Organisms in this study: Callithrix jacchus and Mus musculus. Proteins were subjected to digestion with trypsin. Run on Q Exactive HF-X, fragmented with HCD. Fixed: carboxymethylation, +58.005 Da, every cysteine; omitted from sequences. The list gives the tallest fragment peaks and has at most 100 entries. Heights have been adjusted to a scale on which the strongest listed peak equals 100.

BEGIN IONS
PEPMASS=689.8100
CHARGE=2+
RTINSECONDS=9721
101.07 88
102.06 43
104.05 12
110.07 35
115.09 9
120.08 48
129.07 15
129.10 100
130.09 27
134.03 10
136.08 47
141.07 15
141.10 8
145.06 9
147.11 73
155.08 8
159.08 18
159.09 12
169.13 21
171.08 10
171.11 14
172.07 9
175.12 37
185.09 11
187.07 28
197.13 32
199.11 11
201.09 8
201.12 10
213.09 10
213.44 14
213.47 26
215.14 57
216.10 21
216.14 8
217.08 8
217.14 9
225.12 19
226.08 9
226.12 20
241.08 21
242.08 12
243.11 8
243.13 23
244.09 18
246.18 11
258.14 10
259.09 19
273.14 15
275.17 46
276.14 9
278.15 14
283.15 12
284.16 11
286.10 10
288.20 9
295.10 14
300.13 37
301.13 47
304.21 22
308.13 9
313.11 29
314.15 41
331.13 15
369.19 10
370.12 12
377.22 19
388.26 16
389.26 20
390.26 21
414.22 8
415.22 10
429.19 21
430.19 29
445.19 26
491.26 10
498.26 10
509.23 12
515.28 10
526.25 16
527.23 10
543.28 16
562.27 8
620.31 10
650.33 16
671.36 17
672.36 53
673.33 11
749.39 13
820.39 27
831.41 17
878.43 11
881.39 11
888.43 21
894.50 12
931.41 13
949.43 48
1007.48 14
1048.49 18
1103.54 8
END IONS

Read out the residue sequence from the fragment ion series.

The neutral mass calculated from the precursor m/z 689.8100 and charge 2+ is 1377.605 Da.

With water plus a proton (19.018) as the starting point, the y ladder from the C-terminus reads:
y1 147.11: +128.09 = K
y2 278.15: +131.04 = M
y3 377.22: +99.07 = V
y4 491.26: +114.04 = N
y5 620.31: +129.05 = E
y7 820.39: +200.08 = a gap that could be A + E
y8 949.43: +129.04 = E
y9 1048.49: +99.06 = V
The last y ion falls 330.12 short of MH+, which corresponds to an unassigned stretch

Stepping through the b ions from the N-terminus, beginning from a proton (1.007):
b? 187.07: +186.06 = a gap that could be W, or A + D, or E + G
b? 244.09: +57.02 = G
b? 331.13: +87.04 = S
b? 430.19: +99.06 = V

The steps fix [gap 186.06]GSVE[gap 200.08]ENVMK, where a mass stands for residues that they leave open.

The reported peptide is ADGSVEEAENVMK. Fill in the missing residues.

Gap 186.06 -> AD (186.064)
Gap 200.08 -> EA (200.080)
The whole peptide comes to 1377.608 Da, against 1377.605 measured.

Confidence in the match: almost certain, 99%
Peak assignments: imm(E) = 102.06, imm(M) = 104.05, y1-H2O = 129.10, y1-NH3 = 130.09, y1 = 147.11, a2 = 159.08, b2 = 187.07, a3 = 216.10, b3-H2O = 226.08, b3 = 244.09, y2 = 278.15, b4-H2O = 313.11, b4 = 331.13, y3 = 377.22, b5 = 430.19, y4 = 491.26, y5 = 620.31, y6-H2O = 673.33, y7 = 820.39, y8-H2O = 931.41, y8 = 949.43, y9 = 1048.49
Probable second peptide in the scan: ELEEEVNNFQK (2+, m/z 689.83): b2 = 243.13, y2 = 275.17, y5 = 650.33, y6 = 749.39, y7 = 878.43, y8 = 1007.48